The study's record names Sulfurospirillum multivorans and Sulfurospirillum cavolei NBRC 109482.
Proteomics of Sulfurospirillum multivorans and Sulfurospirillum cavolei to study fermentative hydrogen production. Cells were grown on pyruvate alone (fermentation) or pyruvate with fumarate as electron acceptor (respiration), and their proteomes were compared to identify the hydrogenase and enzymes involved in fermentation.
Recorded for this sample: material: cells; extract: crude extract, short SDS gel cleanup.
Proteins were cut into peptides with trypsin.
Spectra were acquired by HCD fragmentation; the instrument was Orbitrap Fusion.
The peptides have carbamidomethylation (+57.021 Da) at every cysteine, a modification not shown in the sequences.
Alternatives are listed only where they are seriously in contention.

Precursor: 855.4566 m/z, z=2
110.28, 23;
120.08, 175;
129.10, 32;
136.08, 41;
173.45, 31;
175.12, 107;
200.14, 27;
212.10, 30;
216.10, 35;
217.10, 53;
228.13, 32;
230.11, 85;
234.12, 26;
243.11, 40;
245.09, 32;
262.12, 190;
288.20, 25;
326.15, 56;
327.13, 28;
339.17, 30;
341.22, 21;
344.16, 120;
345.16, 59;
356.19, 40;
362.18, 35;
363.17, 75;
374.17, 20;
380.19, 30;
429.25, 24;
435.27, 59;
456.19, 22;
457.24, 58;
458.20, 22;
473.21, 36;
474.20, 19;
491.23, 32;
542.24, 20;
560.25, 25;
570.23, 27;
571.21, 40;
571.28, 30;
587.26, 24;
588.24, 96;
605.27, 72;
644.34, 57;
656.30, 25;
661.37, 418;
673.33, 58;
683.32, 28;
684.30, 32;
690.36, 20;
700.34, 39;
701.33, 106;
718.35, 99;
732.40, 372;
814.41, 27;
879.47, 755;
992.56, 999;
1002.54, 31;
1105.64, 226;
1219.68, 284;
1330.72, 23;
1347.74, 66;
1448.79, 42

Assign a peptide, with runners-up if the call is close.
FNTQNIIFAPEFLR
Confidence: 99%

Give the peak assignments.
992.56 -> y8, 879.47 -> y7, 661.37 -> y5, 732.40 -> y6, 1219.68 -> y10, 1105.64 -> y9, 262.12 -> b2, 120.08 -> imm(F), 344.16 -> internal NTQ, 175.12 -> y1, 701.33 -> b6-NH3, 718.35 -> b6, 588.24 -> b5-NH3, 230.11 -> internal TQ, 363.17 -> b3, 605.27 -> b5, 1347.74 -> y11, 345.16 -> b3-H2O, 435.27 -> y3, 457.24 -> internal TQNI, 644.34 -> y5-NH3, 326.15 -> internal NTQ-H2O, 1448.79 -> y12, 356.19 -> internal QNI, 243.11 -> internal QN, 700.34 -> b6-H2O, 473.21 -> b4-H2O, 216.10 -> internal NT, 491.23 -> b4, 228.13 -> internal NI, 245.09 -> b2-NH3, 212.10 -> internal TQ-H2O, 200.14 -> internal NI-CO, 814.41 -> b7-NH3, 234.12 -> a2, 288.20 -> y2, 587.26 -> b5-H2O, 1330.72 -> y11-NH3, 458.20 -> internal NTQN, 341.22 -> internal NII, 690.36 -> a6, 374.17 -> internal PEF, 474.20 -> b4-NH3

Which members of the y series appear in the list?
y1, y2, y3, y5, y6, y7, y8, y9, y10, y11 and y12.

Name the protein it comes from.
UDP-glucose 6-dehydrogenase (ugd, A0AA86ANW5, Sulfurospirillum multivorans), residues 131 to 144.